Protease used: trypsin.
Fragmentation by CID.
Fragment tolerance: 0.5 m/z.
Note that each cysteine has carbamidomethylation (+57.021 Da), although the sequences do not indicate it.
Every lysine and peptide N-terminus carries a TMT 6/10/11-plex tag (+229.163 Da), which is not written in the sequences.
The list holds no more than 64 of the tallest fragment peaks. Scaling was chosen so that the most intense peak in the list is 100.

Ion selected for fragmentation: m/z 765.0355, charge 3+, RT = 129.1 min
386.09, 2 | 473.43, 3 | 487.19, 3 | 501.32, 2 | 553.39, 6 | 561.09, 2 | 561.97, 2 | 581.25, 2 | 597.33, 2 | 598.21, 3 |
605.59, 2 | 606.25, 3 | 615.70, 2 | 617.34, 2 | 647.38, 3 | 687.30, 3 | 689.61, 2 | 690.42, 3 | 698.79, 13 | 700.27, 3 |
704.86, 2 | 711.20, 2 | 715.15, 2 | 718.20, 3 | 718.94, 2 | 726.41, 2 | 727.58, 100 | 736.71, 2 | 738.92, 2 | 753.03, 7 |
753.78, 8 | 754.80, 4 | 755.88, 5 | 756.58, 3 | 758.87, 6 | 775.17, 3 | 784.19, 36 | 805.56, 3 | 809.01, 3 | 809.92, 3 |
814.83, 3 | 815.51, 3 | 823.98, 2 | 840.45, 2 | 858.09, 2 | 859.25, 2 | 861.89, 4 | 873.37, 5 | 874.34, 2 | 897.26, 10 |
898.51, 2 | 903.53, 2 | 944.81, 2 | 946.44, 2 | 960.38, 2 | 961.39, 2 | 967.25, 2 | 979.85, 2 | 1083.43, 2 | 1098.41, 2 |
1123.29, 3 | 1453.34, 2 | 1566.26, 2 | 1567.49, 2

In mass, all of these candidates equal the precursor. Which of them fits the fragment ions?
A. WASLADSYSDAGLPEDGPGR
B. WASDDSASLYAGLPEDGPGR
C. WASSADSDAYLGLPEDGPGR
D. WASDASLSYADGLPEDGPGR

Candidate A, WASLADSYSDAGLPEDGPGR. b and y ion matches: 15 for A, 9 for B, 8 for C and 11 for D.

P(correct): 0.99
Assigned peaks:
ion	m/z
b12^2	727.58
b13^2	784.19
b11^2	698.79
y9	897.26
b6	873.37
b2	487.19
b8	1123.29
b4	687.30
y5	501.32
y4	386.09
y11	1083.43
y8	840.45
b6 iso1	874.34